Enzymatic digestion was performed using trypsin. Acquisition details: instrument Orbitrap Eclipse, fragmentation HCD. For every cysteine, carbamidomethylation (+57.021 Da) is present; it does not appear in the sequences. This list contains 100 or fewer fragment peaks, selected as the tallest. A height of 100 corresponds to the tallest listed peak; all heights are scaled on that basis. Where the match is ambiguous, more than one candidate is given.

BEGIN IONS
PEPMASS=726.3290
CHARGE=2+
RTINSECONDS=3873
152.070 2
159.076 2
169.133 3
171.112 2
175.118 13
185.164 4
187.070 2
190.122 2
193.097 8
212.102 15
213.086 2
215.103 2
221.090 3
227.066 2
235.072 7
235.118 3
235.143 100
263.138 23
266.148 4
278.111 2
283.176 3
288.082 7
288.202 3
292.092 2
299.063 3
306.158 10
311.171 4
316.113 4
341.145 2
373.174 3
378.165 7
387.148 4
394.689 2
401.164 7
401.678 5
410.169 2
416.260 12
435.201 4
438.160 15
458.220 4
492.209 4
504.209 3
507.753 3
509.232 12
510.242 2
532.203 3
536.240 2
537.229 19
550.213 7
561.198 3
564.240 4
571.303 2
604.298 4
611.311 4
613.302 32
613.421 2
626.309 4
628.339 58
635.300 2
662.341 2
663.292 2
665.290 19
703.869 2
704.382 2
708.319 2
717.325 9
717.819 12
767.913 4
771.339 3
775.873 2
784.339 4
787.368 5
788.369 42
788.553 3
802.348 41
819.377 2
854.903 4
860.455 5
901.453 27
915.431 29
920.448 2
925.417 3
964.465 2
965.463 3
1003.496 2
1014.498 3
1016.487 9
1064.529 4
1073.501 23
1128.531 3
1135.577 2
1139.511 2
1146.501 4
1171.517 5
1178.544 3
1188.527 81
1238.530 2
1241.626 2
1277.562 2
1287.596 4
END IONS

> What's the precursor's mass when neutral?
The m/z less the proton mass (1.00728), all multiplied by 2, is 1450.643 Da.

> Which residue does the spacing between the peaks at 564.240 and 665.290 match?
With a residue mass of 101.048, threonine (T) matches the gap of 101.050.

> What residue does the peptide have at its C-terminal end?
It is arginine (R).

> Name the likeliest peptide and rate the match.
[Gln->pyro-Glu]-QDPNVLHTEEMR
Match probability: 99%

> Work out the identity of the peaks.
y1 at 175.118, y2 at 306.158, y3 at 435.201, y4 at 564.240, y5 at 665.290, y6 at 802.348, y6^2+ at 401.678, y7 at 915.431, y7^2+ at 458.220, y8 at 1014.498, y8^2+ at 507.753, y10^2+ at 613.302, b2 at 227.066, b4 at 438.160, b5 at 537.229, b7 at 787.368, b9^2+ at 509.232, b10 at 1146.501, y6-H2O at 784.339, y10-H2O^2+ at 604.298, precursor-H2O^2+ at 717.325, precursor-NH3^2+ at 717.819, internal PNV at 311.171